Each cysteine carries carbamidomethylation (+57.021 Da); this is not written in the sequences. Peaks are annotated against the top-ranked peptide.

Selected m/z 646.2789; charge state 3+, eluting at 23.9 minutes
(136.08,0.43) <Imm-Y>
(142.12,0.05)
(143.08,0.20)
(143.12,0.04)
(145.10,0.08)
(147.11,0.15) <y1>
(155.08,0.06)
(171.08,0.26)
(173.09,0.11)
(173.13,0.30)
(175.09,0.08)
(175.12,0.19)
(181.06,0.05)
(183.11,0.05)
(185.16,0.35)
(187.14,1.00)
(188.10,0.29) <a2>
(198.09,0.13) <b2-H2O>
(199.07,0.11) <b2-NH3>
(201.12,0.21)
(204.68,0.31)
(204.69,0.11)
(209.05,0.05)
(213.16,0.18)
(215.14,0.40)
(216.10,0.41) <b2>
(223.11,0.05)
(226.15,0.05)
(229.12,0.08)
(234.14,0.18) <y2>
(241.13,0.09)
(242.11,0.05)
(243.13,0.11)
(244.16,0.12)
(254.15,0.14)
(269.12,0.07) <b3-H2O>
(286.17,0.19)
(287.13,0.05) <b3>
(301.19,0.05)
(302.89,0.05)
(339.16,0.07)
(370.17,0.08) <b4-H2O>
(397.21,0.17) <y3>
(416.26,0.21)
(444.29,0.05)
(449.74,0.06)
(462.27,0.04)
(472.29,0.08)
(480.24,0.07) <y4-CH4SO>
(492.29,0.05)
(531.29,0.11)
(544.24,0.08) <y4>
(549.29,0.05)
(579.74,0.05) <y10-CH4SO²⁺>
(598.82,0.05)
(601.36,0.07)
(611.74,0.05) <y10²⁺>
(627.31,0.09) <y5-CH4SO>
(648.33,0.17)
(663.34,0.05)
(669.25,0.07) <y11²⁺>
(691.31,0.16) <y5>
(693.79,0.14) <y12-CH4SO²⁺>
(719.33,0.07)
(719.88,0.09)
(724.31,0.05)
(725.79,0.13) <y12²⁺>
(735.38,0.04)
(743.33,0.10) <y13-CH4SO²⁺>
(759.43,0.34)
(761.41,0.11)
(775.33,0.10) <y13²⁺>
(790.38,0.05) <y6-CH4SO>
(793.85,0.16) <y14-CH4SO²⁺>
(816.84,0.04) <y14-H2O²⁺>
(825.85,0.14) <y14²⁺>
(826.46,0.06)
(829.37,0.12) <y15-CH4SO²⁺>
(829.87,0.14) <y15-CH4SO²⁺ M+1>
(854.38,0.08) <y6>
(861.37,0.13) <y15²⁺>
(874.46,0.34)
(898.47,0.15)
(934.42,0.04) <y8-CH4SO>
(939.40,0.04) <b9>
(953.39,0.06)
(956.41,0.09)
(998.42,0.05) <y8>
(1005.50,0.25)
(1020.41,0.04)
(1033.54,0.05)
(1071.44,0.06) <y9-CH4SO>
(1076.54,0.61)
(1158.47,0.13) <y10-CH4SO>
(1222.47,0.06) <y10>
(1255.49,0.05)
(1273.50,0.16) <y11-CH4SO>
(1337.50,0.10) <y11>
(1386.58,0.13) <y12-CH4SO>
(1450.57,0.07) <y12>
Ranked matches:
* NTATVLDSDGSYFM(+15.99)YSK and a sodium ion in place of a proton (+21.982 Da), position not fixed by the fragments, high, 90%
Measured neutral mass: 1935.815 Da

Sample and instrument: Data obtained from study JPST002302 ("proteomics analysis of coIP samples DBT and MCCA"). Derived from Mus musculus. Sample conditions: genotype: wild type; treatment: IgG control pull-down. Proteins were subjected to digestion with trypsin. Run on Q Exactive, fragmented with HCD.